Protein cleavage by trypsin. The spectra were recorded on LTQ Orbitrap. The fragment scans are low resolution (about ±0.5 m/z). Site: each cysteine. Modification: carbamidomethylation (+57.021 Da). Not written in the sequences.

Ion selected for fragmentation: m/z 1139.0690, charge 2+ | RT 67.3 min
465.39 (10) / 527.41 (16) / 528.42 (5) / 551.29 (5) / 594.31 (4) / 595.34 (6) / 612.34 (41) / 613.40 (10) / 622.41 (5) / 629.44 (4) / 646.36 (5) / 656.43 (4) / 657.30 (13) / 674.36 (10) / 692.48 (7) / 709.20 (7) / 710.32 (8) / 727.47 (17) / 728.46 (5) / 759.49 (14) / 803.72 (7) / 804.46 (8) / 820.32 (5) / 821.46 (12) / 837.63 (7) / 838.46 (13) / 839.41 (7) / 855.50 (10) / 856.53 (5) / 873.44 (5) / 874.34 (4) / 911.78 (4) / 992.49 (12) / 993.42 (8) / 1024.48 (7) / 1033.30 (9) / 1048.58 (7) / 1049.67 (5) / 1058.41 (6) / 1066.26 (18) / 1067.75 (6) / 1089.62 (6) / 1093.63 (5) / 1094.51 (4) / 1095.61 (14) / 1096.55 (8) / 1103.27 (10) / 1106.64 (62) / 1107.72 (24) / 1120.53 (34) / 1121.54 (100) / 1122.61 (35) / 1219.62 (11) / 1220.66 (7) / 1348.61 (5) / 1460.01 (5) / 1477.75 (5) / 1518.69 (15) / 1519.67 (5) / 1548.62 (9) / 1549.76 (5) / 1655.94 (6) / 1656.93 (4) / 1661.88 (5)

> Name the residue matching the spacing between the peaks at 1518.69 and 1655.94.
Delta = 137.25; match: histidine (H) (residue mass 137.06).

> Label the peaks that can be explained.
551.29 [y4]; 622.41 [y5 +A]; 759.49 [y6 +H]; 1106.64 [y9 +PHI]; 1219.62 [y10 +L]; 1348.61 [y11 +E]; 1477.75 [y12 +E]; 1548.62 [y13 +A]; 1661.88 [y14 +L]; 1033.30 [y17^2 +NEC]; 1058.41 [b9]; 1518.69 [b13]; 1655.94 [b14 +H]; 1066.26 [b18^2]; 992.49 [y8-NH3]; 1089.62 [y9-NH3]; 993.42 [y8-NH3+i]; 1107.72 [y9+i]; 1220.66 [y10+i]; 1519.67 [b13+i]; 1549.76 [y13+i]; 1656.93 [b14+i]

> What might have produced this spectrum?
1. LVNECLAEELPHIHAFEQK, 0.99

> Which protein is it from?
BolA-like protein 2 (Bola2, Q8BGS2), residues 55 to 73.

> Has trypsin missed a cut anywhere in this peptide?
No, none.